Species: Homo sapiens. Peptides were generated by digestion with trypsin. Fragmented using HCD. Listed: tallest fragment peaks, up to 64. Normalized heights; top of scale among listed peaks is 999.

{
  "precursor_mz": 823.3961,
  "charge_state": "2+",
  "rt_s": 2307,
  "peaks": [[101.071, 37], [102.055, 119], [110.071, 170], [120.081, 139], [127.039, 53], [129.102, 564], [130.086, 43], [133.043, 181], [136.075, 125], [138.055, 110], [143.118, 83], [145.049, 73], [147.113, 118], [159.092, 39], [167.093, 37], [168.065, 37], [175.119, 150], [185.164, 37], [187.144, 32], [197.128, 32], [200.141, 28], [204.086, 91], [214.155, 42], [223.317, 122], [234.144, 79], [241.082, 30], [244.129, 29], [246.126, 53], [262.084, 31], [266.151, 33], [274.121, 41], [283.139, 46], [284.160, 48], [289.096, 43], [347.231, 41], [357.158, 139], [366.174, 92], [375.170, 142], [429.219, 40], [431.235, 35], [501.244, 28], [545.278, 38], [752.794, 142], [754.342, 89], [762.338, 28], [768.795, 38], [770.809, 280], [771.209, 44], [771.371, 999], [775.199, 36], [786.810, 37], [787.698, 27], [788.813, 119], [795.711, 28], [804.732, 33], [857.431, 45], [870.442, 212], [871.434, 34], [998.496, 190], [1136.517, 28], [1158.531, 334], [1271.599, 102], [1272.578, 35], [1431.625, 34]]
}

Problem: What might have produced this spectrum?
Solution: ITC(cam)LC(cam)QVPQ(deam)NAANR, 90% / ITC(cam)LC(cam)QVPQN(deam)AANR, 10%

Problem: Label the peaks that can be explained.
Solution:
771.371 y7
1158.531 y10
870.442 y8
998.496 y9
133.043 C(cam) immonium
175.119 y1
375.170 b3
357.158 b3-18
1271.599 y11
754.342 y7-17
545.278 y5
101.071 Q immonium
431.235 y4
1431.625 y12
187.144 a2
197.128 b2-18
501.244 LC(cam)QV internal

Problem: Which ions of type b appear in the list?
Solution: b3.

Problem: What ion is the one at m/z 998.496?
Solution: For m/z 998.496, the assignment is y9: the last 9 residues (QVPQNAANR), charge 1+.

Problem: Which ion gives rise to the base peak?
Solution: The signal at m/z 771.371 is annotated y7: the last 7 residues (PQNAANR), charge 1+.

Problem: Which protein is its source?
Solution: Alanine--tRNA ligase, cytoplasmic (AARS1, P49588), residues 899 to 912.